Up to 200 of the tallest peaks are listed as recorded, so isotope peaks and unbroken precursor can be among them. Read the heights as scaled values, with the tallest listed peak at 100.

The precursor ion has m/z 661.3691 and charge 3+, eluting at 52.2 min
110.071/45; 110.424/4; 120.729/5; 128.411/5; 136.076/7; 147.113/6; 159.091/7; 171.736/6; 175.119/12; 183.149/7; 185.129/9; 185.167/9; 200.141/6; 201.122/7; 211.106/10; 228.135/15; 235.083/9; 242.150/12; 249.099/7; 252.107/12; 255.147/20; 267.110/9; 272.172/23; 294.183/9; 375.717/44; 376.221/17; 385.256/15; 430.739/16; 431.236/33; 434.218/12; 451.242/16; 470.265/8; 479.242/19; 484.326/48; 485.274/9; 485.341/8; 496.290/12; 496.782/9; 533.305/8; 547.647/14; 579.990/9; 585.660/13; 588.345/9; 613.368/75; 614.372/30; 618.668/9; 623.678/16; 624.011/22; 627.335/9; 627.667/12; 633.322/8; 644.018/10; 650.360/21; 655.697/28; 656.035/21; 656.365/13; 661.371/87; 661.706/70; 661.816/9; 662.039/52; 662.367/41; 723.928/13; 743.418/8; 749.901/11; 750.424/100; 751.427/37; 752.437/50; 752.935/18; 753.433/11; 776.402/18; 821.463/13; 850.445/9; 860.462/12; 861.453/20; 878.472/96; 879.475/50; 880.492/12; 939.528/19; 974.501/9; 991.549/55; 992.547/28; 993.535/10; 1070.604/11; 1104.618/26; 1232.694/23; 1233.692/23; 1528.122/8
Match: LNNHGTLGALLQHEVLPR, probability 99%
Calculated mass: 1981.0857 Da
Precursor error: -0.1 ppm
Explained intensity: 67%
Backbone bonds with an ion: 14 of 17
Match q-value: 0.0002
Observed mass: 1981.085 Da
Assigned peaks: Imm-H 110.071; y1 175.119; int. AL 185.129; a2 200.141; b2-NH3 211.106; b2 228.135; int. LQ 242.150; int. HE-H2O 249.099; int. NH 252.107; y2-NH3 255.147; int. HE 267.110; y2 272.172; y6^2 375.717; y6^2 13C 376.221; y3 385.256; y7-H2O^2 430.739; y7-NH3^2 431.236; a4 451.242; b4 479.242; y4 484.326; y8^2 496.290; y15^3 547.647; y16^3 585.660; y10^2 588.345; y5 613.368; y5 13C 614.372; y17^3 623.678; y17^3 13C 624.011; prec-NH3^3 655.697; prec-NH3^3 13C 656.035; prec-NH3^3 13C2 656.365; prec^3 661.371; prec^3 13C 661.706; prec^3 13C2 662.039; y13^2 723.928; b14^2 749.901; y6 750.424; y6 13C 751.427; y14^2 752.437; y14^2 13C 752.935; y14^2 13C2 753.433; y7-NH3 861.453; b10-NH3 974.501; prec^2 991.549; b11 1104.618

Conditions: The sample comes from Arabidopsis thaliana. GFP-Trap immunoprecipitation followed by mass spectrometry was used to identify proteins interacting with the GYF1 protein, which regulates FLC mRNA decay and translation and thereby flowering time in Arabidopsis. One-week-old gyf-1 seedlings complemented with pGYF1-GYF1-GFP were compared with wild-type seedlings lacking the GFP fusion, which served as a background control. Conditions of this sample: material: seedlings; time: 1 week old; genotype: wild type; treatment: GFP-Trap pull-down; extract: GFP-Trap immunoprecipitate, on-bead digest. Proteolysis: trypsin. Acquisition details: instrument Orbitrap Eclipse, fragmentation HCD.